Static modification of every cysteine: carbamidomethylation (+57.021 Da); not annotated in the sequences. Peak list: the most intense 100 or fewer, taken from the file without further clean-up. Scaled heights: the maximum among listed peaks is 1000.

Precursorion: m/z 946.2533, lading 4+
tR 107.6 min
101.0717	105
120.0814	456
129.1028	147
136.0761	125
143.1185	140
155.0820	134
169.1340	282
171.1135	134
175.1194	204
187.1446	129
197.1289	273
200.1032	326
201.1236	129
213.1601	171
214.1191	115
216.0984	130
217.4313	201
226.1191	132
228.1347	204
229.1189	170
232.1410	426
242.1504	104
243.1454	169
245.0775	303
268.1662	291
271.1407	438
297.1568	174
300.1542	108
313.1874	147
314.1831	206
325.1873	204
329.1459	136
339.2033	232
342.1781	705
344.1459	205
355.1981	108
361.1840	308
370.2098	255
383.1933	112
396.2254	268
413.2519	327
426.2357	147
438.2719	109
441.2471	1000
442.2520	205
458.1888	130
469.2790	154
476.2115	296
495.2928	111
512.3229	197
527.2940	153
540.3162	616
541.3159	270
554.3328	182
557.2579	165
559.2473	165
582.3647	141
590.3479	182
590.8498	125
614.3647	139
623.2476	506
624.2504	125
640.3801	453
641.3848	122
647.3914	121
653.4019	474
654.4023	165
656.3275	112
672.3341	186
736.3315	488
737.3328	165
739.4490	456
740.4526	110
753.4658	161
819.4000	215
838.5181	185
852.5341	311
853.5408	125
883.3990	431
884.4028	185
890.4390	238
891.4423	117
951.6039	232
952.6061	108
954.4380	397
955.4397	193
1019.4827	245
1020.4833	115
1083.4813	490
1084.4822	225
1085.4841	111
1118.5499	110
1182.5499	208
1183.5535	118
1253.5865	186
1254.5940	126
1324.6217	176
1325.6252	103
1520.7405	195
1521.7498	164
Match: AGAAAVVLGK(+114.04)QVLVVGGVDEVQSPVAAVEAFLM(+15.99)DEGR
Confidence: 99%
Runners-up: -
Mods: a diglycine remnant of ubiquitin on K10 and oxidation on M33
Theoretical neutral mass: 3780.9720 Da
Matched intensity: 75%
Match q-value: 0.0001
Protein match: Kelch domain-containing protein 8B (KLHDC8B, Q8IXV7)
Protein positions: 70-106
Protein's organism: Homo sapiens
Order not fixed by the main ion series: A1-A3, G9-V12, L13-S23, P24-V25
Matched peaks: 175.1194 y1 +R; 232.1410 y2 +G; 361.1840 y3 +E; 476.2115 y4 +D; 623.2476 y5 +M(+15.99); 736.3315 y6 +L; 883.3990 y7 +F; 954.4380 y8 +A; 1083.4813 y9 +E; 1182.5499 y10 +V; 1253.5865 y11 +A; 1324.6217 y12 +A; 1520.7405 y14 +PV; 200.1032 b3 +AGA; 271.1407 b4 +A; 342.1781 b5 +A; 441.2471 b6 +V; 540.3162 b7 +V; 653.4019 b8 +L; 590.3479 b12++; 559.2473 y5-CH4SO; 672.3341 y6-CH4SO; 819.4000 y7-CH4SO; 890.4390 y8-CH4SO; 1019.4827 y9-CH4SO; 1118.5499 y10-CH4SO; 101.0717 a2; 243.1454 a4; 314.1831 a5; 413.2519 a6; 512.3229 a7; 143.1185 AV-CO internal; 169.1340 PV-CO internal; 171.1135 AV internal; 197.1289 PV internal; 201.1236 EV-CO internal; 213.1601 VL internal; 214.1191 AAA internal; 216.0984 QS internal; 228.1347 QV internal; 229.1189 EV internal; 242.1504 AAV internal; 245.0775 DE internal; 268.1662 PVA internal; 300.1542 AVE internal; 313.1874 AAAV internal; 329.1459 GGVD internal; 339.2033 PVAA internal; 344.1459 VDE internal; 355.1981 SPVA internal; 438.2719 PVAAV internal; 527.2940 GK(+114.04)QV internal; 120.0814 imm. F; 442.2520 b6 isotope; 541.3159 b7 isotope; 590.8498 b12++ isotope; 624.2504 y5 isotope; 654.4023 b8 isotope; 737.3328 y6 isotope; 884.4028 y7 isotope; 891.4423 y8-CH4SO isotope; 955.4397 y8 isotope; 1020.4833 y9-CH4SO isotope; 1084.4822 y9 isotope; 1085.4841 y9 2nd isotope; 1183.5535 y10 isotope; 1254.5940 y11 isotope; 1325.6252 y12 isotope; 1521.7498 y14 isotope

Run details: Origin (species): Homo sapiens. Recorded for this sample: strain: U2OS; material: cells; treatment: MG132 (proteasome inhibitor); dose: 10 µM; time: 4 h; medium: DMEM with 10% fetal bovine serum; extract: diGly (K-ε-GG) antibody enrichment; fraction: pool P2. Protease: trypsin. Data were collected with HCD fragmentation on Q Exactive.